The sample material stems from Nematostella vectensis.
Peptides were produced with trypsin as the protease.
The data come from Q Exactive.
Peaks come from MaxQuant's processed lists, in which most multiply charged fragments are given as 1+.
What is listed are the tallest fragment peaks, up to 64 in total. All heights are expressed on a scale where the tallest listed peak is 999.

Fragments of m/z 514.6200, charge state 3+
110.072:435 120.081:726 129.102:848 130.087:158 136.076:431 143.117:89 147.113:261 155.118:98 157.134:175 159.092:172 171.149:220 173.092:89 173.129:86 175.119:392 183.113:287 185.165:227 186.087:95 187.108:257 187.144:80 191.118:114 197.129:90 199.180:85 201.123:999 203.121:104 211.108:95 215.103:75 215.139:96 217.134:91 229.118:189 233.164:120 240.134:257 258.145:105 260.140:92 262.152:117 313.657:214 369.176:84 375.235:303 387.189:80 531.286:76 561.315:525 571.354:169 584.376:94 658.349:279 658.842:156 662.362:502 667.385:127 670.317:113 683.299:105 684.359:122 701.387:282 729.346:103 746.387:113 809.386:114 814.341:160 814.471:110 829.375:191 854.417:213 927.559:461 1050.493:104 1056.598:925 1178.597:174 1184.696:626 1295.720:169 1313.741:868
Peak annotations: y1 175.119, y5 701.387, y6 814.471, y7 927.559, y8 1056.598, y9 1184.696, y10 1313.741, b2 229.118, y10-H2O 1295.720, b2-H2O 211.108, a2 201.123, int EKE-H2O 369.176, int EKE 387.189
Proposed peptides:
- EVEKELLPC[+57.0215]LRR, 0.99
Modifications: carbamidomethylation on C9
Formula: C66H116N20O20S
Monoisotopic mass: 1540.8395 Da
Precursor error: -0.9 ppm
Matched intensity: 34%
Bonds covered: 7 of 11
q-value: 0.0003
Protein match: NADP-dependent oxidoreductase domain-containing protein (NEMVEDRAFT_v1g166341, A7S4K0)
Position in protein: 170-181
Precursor neutral mass: 1540.838 Da
Residues the ladder does not order: E1-V2, P8-R11